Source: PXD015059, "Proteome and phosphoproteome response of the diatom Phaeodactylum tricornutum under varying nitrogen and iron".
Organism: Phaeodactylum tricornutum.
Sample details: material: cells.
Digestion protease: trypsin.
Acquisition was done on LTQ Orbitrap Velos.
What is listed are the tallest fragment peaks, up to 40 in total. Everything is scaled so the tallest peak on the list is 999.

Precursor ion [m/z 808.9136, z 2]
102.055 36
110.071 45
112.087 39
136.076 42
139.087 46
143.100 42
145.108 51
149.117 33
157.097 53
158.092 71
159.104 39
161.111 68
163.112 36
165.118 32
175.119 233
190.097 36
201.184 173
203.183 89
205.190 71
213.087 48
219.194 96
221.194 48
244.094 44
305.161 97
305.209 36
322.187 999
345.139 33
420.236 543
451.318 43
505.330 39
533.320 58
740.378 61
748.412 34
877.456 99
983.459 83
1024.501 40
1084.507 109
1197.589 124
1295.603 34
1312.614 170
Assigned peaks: 102.06 = imm(E); 112.09 = imm(R-NH3); 157.10 = int(VG); 158.09 = y1-NH3; 175.12 = y1; 244.09 = int(GGE); 305.16 = y2-NH3; 322.19 = y2; 345.14 = int(TGGE); 420.24 = b1; 505.33 = a2; 533.32 = b2; 740.38 = y6; 748.41 = b5; 877.46 = b6; 983.46 = y9; 1084.51 = y10; 1197.59 = y11
Suggested sequence: (itraq8)-DITGGEFVGDFR
Conf.: 99%
Modified residues: an iTRAQ 8-plex tag on the N-terminus
Elemental formula: C65[13C]7H109N18[15N]O23
Error: -1.4 ppm
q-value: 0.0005
Neutral mass: 1615.813 Da